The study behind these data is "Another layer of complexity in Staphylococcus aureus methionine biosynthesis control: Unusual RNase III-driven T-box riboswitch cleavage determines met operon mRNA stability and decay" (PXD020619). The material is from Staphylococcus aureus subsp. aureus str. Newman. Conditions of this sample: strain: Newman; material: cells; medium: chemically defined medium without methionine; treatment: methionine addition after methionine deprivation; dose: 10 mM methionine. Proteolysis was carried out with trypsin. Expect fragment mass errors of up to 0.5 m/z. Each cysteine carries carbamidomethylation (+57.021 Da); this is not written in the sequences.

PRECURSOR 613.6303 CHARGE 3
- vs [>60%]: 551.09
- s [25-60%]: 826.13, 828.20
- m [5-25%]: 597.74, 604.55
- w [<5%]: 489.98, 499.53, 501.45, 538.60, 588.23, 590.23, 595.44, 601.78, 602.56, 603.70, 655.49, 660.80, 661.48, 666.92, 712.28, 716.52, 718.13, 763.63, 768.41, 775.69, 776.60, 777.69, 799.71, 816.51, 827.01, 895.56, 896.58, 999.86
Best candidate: STPMMEAFKEADNVLR
How sure: highly likely
Other contenders: none close
Modified residues: none
Monoisotopic mass: 1837.8703 Da
Intensity explained: 63%
Bonds covered: 4 of 15
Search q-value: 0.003
Measured neutral mass: 1837.869 Da
Interpreted peaks:
ion	m/z
y4	501.45
y14 3+	551.09
b12-H2O 2+	660.80
b14 2+	776.60
y13 2+	777.69
y14 2+	826.13